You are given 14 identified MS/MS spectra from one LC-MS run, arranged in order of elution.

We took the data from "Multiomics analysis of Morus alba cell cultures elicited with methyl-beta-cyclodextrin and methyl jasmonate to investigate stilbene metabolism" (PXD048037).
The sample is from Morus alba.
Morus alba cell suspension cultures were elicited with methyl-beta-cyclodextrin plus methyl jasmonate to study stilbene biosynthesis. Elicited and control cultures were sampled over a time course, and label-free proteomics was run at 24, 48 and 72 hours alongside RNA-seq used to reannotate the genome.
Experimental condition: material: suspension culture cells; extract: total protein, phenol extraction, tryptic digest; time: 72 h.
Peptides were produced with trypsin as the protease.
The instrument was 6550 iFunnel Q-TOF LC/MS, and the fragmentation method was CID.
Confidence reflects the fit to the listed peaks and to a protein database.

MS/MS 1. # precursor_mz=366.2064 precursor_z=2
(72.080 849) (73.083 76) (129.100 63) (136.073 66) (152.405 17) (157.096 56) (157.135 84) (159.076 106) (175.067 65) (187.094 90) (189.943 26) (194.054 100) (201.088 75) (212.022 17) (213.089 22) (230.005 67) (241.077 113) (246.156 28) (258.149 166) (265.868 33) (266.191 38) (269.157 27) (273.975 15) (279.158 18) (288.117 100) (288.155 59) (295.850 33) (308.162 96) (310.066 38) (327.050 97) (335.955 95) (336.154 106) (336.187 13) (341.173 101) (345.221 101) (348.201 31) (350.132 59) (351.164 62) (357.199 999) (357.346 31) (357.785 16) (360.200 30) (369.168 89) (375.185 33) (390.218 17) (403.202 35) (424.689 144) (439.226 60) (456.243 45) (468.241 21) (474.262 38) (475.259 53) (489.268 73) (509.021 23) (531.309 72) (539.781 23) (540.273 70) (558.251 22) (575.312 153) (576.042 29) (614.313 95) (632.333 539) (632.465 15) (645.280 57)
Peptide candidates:
- VGTEVAR 95%
Protein match: D-3-phosphoglycerate dehydrogenase (L484_027470, W9RY65); Protein positions: 28-34; Order taken from the database: A6-R7
Peak assignments: 246.156 y2 +AR | 345.221 y3 +V | 474.262 y4 +E | 575.312 y5 +T | 632.333 y6 +G | 157.096 b2 +VG | 279.158 y5-18(2+) | 308.162 y6-17(2+) | 468.241 b5-18 | 129.100 a2 | 357.199 p-18(2+) | 159.076 int(GT) | 288.117 int(GTE) | 72.080 imm. V | 73.083 imm. V M+1

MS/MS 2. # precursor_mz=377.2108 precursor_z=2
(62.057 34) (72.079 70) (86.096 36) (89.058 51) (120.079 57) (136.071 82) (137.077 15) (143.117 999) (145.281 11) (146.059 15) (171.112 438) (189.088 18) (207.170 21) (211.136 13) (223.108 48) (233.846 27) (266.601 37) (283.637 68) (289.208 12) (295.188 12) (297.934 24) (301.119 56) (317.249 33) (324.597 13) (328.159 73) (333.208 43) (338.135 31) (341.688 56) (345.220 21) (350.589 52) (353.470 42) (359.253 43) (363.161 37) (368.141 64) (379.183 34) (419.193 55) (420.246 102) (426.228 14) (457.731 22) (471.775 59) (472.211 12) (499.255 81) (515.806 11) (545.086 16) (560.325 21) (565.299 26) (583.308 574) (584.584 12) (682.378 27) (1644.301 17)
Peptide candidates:
- AVYSSVK 95%
Protein match: Polyadenylate-binding protein RBP45 (L484_017833, W9QQ20); Protein positions: 188-194; Order taken from the database: S5-K7
Peak assignments: 333.208 y3 +SVK | 420.246 y4 +S | 583.308 y5 +Y | 682.378 y6 +V | 341.688 y6(2+) | 171.112 b2 +AV | 565.299 y5-18 | 143.117 a2 | 338.135 int(YSS) | 72.079 imm. V

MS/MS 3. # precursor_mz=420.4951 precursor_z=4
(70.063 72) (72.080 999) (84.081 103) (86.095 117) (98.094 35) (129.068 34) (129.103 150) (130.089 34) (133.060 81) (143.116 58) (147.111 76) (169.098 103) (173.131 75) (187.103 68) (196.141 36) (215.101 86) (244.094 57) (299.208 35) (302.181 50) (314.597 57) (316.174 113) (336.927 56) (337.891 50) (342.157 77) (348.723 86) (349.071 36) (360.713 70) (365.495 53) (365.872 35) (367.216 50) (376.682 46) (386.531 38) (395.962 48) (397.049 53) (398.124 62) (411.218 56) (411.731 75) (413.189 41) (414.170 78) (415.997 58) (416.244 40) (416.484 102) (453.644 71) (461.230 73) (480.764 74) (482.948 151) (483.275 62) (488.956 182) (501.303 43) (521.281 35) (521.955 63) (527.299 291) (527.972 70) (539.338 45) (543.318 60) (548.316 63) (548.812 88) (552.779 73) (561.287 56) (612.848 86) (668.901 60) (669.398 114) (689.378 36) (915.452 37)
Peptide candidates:
- VDQLKPGTSGHTLVVK 90%
Protein match: Single-stranded DNA binding protein Ssb-like OB fold domain-containing protein (L484_012156, W9R7A6); Protein positions: 28-43; Order taken from the database: L4-K5, P6-G10, H11-L13
Peak assignments: 147.111 y1 +K | 173.131 y3(2+) +VV | 348.723 y6(2+) +HTL | 548.316 y11(2+) | 365.872 y11(3+) | 668.901 y13(2+) +LK | 488.956 y14(3+) +Q | 527.299 y15(3+) +D | 215.101 b2 +VD | 129.103 y1-18 | 360.713 b7-18(2+) | 415.997 p-18(4+) | 416.244 p-17(4+) | 244.094 int(DQ) | 70.063 imm. P | 72.080 imm. V | 84.081 imm. K-17 | 86.095 imm. L/I

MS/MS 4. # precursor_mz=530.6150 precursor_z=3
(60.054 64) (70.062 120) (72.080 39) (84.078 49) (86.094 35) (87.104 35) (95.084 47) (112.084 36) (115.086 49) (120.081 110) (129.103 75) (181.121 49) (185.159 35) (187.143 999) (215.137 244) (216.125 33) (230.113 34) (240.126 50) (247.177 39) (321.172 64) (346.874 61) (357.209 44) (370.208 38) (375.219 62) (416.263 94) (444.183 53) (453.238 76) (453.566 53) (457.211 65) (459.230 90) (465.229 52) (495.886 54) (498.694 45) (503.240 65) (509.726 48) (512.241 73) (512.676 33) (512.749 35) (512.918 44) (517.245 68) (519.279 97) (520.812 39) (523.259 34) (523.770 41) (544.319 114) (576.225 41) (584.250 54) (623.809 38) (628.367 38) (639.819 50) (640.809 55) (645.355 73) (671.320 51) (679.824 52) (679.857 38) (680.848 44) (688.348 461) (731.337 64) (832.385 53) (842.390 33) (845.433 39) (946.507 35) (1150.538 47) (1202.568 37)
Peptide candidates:
- TIPKEDNFTQAGIR 90%
Protein match: Catalase (A0A6G8IRL7); Protein positions: 421-434; Order taken from the database: T1-I2, E5-F8, A11-R14
Peak assignments: 416.263 y4 | 544.319 y5 +Q | 645.355 y6 +T | 1150.538 y10 | 639.819 y11(2+) +K | 688.348 y12(2+) +P | 459.230 y12(3+) | 215.137 b2 +TI | 523.770 b9(2+) | 679.824 y12-17(2+) | 187.143 a2 | 230.113 int(TQ) | 370.208 int(QAGI) | 70.062 imm. P | 86.094 imm. L/I | 120.081 imm. F

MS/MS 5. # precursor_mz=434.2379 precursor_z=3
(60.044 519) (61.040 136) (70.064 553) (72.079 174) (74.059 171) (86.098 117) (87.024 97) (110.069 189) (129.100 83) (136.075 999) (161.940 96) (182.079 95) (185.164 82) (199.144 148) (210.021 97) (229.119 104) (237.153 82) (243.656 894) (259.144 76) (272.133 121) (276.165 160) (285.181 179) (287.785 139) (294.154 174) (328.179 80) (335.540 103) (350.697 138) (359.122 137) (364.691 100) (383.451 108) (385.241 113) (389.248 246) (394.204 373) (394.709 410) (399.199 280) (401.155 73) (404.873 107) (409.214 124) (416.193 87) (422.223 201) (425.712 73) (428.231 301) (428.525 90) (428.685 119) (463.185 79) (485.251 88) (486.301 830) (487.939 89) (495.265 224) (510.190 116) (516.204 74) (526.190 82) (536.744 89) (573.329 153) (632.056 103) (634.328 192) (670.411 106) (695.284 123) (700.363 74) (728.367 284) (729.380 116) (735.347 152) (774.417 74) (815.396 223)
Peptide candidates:
- GVHLSAYSPLTR 90%
Protein match: Aldo-keto reductase family 4 member C10 (L484_016980, W9QG57); Protein positions: 199-210; Order taken from the database: G1-H3, L4-Y7, T11-R12
Peak assignments: 276.165 y2 +TR | 389.248 y3 +L | 486.301 y4 +P | 243.656 y4(2+) | 573.329 y5 +S | 294.154 b3 +GVH | 728.367 b7 | 364.691 b7(2+) | 815.396 b8 +S | 259.144 y2-17 | 495.265 y9-18(2+) | 399.199 b8-18(2+) | 129.100 a2 | 428.231 p-18(3+) | 409.214 int(HLSA) | 60.044 imm. S | 70.064 imm. P | 72.079 imm. V | 74.059 imm. T | 86.098 imm. L/I | 110.069 imm. H | 136.075 imm. Y

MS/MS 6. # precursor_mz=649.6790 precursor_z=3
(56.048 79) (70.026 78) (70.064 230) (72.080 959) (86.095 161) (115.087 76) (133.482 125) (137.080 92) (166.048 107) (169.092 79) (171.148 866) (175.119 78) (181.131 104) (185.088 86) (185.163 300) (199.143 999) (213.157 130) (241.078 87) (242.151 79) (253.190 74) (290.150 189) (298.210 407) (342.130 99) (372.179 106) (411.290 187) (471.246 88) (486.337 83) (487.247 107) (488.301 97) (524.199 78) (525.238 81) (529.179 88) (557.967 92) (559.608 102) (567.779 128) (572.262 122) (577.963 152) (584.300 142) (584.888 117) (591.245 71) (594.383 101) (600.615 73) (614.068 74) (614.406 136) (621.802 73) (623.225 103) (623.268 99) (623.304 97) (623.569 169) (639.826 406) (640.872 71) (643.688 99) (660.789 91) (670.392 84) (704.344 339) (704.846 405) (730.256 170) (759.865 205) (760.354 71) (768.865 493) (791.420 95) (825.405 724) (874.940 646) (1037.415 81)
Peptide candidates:
- VVVIEEPDEADHGAVVLR 90%
Protein match: BAG family molecular chaperone regulator 7 (L484_003384, W9S1M7); Protein positions: 226-243; Order taken from the database: P7-A14, V15-L17
Peak assignments: 175.119 y1 +R | 486.337 y4 +VVL | 639.826 y12(2+) | 704.344 y13(2+) +E | 768.865 y14(2+) +E | 825.405 y15(2+) +I | 874.940 y16(2+) +V | 199.143 b2 +VV | 298.210 b3 +V | 411.290 b4 +I | 759.865 y14-18(2+) | 760.354 y14-17(2+) | 181.131 b2-18 | 171.148 a2 | 185.163 int(VI-28) | 213.157 int(VI) | 342.130 int(EPD) | 471.246 int(VIEE) | 70.064 imm. P | 72.080 imm. V | 86.095 imm. L/I | 704.846 y13(2+) M+1

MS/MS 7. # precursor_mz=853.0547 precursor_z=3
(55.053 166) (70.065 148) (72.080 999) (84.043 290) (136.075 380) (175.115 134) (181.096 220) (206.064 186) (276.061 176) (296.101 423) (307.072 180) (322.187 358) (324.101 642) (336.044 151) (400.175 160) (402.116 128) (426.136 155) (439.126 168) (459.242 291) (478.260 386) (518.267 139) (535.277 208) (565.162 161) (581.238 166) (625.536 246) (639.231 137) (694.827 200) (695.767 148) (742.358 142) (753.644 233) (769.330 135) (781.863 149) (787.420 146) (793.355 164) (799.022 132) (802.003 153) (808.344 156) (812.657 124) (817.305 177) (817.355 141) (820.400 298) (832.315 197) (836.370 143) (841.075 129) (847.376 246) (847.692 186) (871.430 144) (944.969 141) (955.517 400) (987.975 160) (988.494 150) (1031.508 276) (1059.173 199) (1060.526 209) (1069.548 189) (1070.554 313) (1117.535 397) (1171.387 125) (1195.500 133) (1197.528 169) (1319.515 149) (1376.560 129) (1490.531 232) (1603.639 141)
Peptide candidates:
- YC(+57.02)DGSSFTGDVEAVNPATNLHFR 99%
Protein match: Pectin acetylesterase (L484_021346, W9SIN9); Protein positions: 111-133; Order taken from the database: S6-T8, G9-V14, P16-A17, T18-L20, F22-R23
Peak assignments: 322.187 y2 +FR | 459.242 y3 +H | 787.420 y6 +TNL | 955.517 y8 +PA | 478.260 y8(2+) | 1069.548 y9 +N | 535.277 y9(2+) | 820.400 y15(2+) | 987.975 y18(2+) +SFT | 1031.508 y19(2+) +S | 1117.535 y21(2+) +DG | 1197.528 y22(2+) +C(+57.02) | 324.101 b2 +YC(+57.02) | 439.126 b3 +D | 565.162 b5-18 | 296.101 a2 | 847.376 p-17(3+) | 276.061 int(C(+57.02)D) | 70.065 imm. P | 72.080 imm. V | 84.043 imm. E-18 | 136.075 imm. Y

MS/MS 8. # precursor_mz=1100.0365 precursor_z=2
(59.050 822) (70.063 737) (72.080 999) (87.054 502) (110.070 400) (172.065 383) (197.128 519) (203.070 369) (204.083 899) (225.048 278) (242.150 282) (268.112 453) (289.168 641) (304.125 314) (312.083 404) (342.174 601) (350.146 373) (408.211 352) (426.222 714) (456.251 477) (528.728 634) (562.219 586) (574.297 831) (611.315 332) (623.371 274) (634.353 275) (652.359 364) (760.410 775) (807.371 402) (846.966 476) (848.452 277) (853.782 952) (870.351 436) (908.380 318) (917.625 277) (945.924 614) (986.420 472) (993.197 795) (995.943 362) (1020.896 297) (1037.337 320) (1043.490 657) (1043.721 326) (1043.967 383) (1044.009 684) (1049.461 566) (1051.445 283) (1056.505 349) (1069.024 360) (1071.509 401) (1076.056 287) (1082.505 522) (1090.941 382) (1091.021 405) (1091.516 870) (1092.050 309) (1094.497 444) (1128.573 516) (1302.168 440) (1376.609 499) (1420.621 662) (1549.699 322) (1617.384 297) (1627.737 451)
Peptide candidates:
- IPVGGNLQSFDYTAYFHNR 90%
Order taken from the database: P2-Q8, S9-D11, Y12-F16, N18-R19
Peak assignments: 289.168 y2 +NR | 426.222 y3 +H | 1071.509 y8 | 1420.621 y11 +SFD | 1043.490 y18(2+) | 1128.573 b11 | 408.211 y3-18 | 634.353 b7-17 | 848.452 b9-18 | 1091.021 p-18(2+) | 1091.516 p-17(2+) | 70.063 imm. P | 72.080 imm. V | 87.054 imm. N | 110.070 imm. H

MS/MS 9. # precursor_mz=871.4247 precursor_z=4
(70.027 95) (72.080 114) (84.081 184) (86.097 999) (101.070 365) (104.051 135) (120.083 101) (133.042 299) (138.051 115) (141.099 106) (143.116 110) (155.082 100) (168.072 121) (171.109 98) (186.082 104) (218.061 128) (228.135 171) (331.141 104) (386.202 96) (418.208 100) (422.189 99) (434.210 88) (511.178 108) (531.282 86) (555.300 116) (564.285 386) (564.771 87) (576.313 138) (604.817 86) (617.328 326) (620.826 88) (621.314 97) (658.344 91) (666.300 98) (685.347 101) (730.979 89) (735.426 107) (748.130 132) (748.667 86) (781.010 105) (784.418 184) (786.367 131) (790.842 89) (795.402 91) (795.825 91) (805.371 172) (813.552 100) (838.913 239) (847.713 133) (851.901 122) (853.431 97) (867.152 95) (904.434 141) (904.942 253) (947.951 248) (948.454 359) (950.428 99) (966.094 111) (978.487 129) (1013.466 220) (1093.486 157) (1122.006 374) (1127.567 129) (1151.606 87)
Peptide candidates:
- LGSQGLEVSAQGLGC(+57.02)MGM(+15.99)SAFYGPPKPEPEMIK 85%
Protein match: NADP-dependent oxidoreductase domain-containing protein (L484_021750, W9RWG0); Protein positions: 9-41; Order taken from the database: L1-G2, S3-Q4, G5-E7, S9-A10, Q11-G12, G17-M18, S19-E28, P29-K33
Peak assignments: 617.328 y5 | 564.285 y15(3+) | 947.951 y17(2+) +GM(+15.99) | 1013.466 y18(2+) +M | 1093.486 y19(2+) +C(+57.02) | 1122.006 y20(2+) +G | 847.713 y23(3+) +QGL | 171.109 b2 +LG | 386.202 b4 +SQ | 685.347 b7 +GLE | 784.418 b8 +V | 1127.567 b12 | 853.431 b9-18 | 143.116 a2 | 867.152 p-17(4+) | 155.082 int(GP) | 228.135 int(GLG) | 331.141 int(LGC(+57.02)) | 72.080 imm. V | 84.081 imm. K-17 | 86.097 imm. L/I | 101.070 imm. Q | 104.051 imm. M | 120.083 imm. F | 133.042 imm. C(cam) | 948.454 y17(2+) M+1

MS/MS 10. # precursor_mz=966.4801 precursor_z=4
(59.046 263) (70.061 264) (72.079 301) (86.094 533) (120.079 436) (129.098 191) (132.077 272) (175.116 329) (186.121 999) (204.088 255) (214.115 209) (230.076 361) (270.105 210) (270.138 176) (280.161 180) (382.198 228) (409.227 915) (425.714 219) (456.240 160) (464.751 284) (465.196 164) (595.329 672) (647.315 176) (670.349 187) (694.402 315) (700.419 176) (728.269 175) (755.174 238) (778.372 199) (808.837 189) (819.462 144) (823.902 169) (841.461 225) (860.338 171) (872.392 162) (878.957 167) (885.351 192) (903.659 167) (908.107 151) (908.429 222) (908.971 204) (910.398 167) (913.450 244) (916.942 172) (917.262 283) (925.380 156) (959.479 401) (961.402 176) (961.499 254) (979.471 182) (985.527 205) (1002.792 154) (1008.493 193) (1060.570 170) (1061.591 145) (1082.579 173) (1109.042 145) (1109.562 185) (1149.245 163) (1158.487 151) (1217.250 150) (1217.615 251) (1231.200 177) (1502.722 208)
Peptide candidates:
- NVPIKFDVFINDEDDALTGPDKSEFAGSFVSVPHR 90%
Protein match: Polyphenol oxidase (L484_012131, W9RDC2); Protein positions: 513-547; Order taken from the database: N1-V2, P3-F9, I10-D14, D15-A16, T18-A26, S31-V32, P33-H34
Peak assignments: 175.116 y1 +R | 409.227 y3 +PH | 595.329 y5 +SV | 694.402 y6 +V | 841.461 y7 +F | 464.751 y8(2+) +S | 985.527 y9 +G | 959.479 y18(2+) | 1109.042 y21(2+) +DAL | 1217.250 y33(3+) | 214.115 b2 +NV | 1060.570 b9 | 823.902 b14(2+) | 916.942 b16(2+) +DA | 456.240 y8-17(2+) | 872.392 b15-18(2+) | 908.429 b16-17(2+) | 1502.722 b28-18(2+) | 186.121 a2 | 230.076 int(ND) | 270.105 int(GPD) | 72.079 imm. V | 86.094 imm. L/I | 120.079 imm. F

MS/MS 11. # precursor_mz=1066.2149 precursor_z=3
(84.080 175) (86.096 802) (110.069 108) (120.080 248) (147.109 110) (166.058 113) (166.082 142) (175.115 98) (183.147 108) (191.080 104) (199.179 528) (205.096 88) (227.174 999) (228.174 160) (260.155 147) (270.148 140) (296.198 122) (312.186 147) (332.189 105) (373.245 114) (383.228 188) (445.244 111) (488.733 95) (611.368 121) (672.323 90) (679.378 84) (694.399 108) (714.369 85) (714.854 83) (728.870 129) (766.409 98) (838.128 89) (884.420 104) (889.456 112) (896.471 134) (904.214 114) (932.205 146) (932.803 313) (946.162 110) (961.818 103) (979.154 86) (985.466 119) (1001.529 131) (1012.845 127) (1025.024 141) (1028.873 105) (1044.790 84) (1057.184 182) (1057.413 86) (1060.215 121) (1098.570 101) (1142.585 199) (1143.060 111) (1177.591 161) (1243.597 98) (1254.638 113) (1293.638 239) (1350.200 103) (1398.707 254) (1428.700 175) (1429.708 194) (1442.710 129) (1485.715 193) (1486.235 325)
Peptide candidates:
- IISSPLTMASFGDVLHVPSYESVSSLFNAK 90%
Protein match: Complex III subunit II (L484_026297, W9RH22); Protein positions: 476-505; Order taken from the database: T7-M8, A9-S10, G12-V14, L15-V17, P18-V23, S25-F27, N28-K30
Peak assignments: 332.189 y3 +NAK | 679.378 y6 +SLF | 766.409 y7 +S | 1428.700 y13 | 714.854 y13(2+) | 889.456 y16(2+) +LHV | 1025.024 y19(2+) +GDV | 1098.570 y20(2+) +F | 1177.591 y22(2+) +AS | 1293.638 y24(2+) +TM | 1350.200 y25(2+) +L | 1398.707 y26(2+) +P | 961.818 y27(3+) +S | 1485.715 y28(2+) +S | 227.174 b2 +II | 611.368 b6 | 1001.529 b10 | 296.198 b3-18 | 383.228 b4-18 | 199.179 a2 | 1060.215 p-18(3+) | 205.096 int(FG) | 84.080 imm. K-17 | 86.096 imm. L/I | 110.069 imm. H | 120.080 imm. F | 1429.708 y13 M+1

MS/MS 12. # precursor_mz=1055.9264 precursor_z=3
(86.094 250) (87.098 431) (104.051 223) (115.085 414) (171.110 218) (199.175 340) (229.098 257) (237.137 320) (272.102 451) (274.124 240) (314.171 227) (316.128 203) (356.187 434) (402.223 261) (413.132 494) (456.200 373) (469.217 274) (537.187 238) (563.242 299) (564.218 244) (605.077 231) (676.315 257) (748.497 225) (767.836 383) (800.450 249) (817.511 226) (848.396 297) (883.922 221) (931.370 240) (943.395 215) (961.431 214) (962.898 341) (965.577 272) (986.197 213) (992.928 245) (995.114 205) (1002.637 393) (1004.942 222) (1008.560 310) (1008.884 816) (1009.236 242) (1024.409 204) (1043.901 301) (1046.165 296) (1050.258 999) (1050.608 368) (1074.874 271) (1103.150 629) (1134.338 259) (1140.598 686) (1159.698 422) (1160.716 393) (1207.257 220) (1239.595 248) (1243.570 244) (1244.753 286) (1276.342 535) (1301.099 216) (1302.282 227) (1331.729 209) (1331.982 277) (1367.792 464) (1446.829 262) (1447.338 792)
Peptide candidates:
- AAMGTMDGIIDTVSAVHPLLPLIGLLKPHGK 90%
Protein match: mannitol dehydrogenase (L484_002334, W9R066); Protein positions: 243-273; Order taken from the database: A1-M3, G4-T5, G8-I9, D11-T12, V13-H17, P18-K31
Peak assignments: 748.497 y14(2+) | 995.114 y19(2+) | 1103.150 y21(2+) +DT | 1159.698 y22(2+) +I | 1244.753 y24(2+) +GI | 1302.282 y25(2+) +D | 1367.792 y26(2+) +M | 1446.829 y28(2+) +GT | 274.124 b3 +AAM | 563.242 b6 +GTM | 961.431 b10 | 1207.257 y23-18(2+) | 115.085 a2 | 1050.258 p-17(3+) | 86.094 imm. L/I | 104.051 imm. M | 1447.338 y28(2+) M+1

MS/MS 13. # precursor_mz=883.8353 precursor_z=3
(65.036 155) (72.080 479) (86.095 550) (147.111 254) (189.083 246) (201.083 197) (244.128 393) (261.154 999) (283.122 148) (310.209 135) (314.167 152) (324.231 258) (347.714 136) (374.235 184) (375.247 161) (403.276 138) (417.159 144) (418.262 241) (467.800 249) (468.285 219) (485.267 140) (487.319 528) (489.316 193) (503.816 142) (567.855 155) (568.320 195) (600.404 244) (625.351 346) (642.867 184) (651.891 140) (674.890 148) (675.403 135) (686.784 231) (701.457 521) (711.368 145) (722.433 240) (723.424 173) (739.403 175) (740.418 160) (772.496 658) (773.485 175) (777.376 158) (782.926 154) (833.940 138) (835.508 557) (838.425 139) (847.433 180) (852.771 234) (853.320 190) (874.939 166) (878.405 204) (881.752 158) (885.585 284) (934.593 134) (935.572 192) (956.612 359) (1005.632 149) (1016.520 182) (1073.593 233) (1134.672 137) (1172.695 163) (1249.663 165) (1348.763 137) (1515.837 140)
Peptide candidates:
- NQRPLLIVAEDVESEALATLIINK 99%
Protein match: Chaperonin CPN60-2 (L484_015157, W9SB24); Protein positions: 274-297; Order taken from the database: N1-L6
Peak assignments: 147.111 y1 +K | 261.154 y2 +N | 374.235 y3 +I | 487.319 y4 +I | 600.404 y5 +L | 701.457 y6 +T | 772.496 y7 +A | 885.585 y8 +L | 956.612 y9 +A | 1172.695 y11 +SE | 1515.837 y14 +DVE | 722.433 b6 | 835.508 b7 +I | 418.262 b7(2+) | 934.593 b8 +V | 467.800 b8(2+) | 1005.632 b9 +A | 1134.672 b10 +E | 625.351 b11(2+) +D | 1348.763 b12 +V | 674.890 b12(2+) | 739.403 b13(2+) +E | 782.926 b14(2+) +S | 847.433 b15(2+) +E | 244.128 y2-17 | 642.867 y12-17(2+) | 838.425 b15-18(2+) | 1016.520 b19-18(2+) | 1073.593 b20-17(2+) | 324.231 int(PLL) | 72.080 imm. V | 86.095 imm. L/I

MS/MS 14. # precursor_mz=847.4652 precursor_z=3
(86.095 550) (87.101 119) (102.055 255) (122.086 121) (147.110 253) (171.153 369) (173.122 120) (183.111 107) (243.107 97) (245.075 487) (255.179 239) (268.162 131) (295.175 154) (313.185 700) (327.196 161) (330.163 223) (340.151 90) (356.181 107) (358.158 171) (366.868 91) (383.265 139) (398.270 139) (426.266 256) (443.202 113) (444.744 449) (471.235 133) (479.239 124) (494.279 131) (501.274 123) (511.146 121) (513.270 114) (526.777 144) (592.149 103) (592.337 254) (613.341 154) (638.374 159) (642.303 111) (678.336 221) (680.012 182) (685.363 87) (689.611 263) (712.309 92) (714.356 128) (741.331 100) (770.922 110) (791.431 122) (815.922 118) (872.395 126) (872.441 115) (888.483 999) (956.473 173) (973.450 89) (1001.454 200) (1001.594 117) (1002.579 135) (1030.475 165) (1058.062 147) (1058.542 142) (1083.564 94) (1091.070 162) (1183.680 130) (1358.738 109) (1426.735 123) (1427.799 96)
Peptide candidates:
- VVNIPNSMTILDELLPISIEMAK 90%
Order taken from the database: V1-N3, P5-T9, D12-E13, S18-A22
Peak assignments: 147.110 y1 +K | 678.336 y6 | 791.431 y7 +I | 888.483 y8 +P | 444.744 y8(2+) | 1358.738 y12 | 1058.062 y19(2+) | 313.185 b3 +VVN | 426.266 b4 +I | 956.473 b9 | 1426.735 b13 | 613.341 y11-18(2+) | 295.175 b3-18 | 330.163 int(SIE) | 340.151 int(LDE-18) | 358.158 int(LDE) | 86.095 imm. L/I | 102.055 imm. E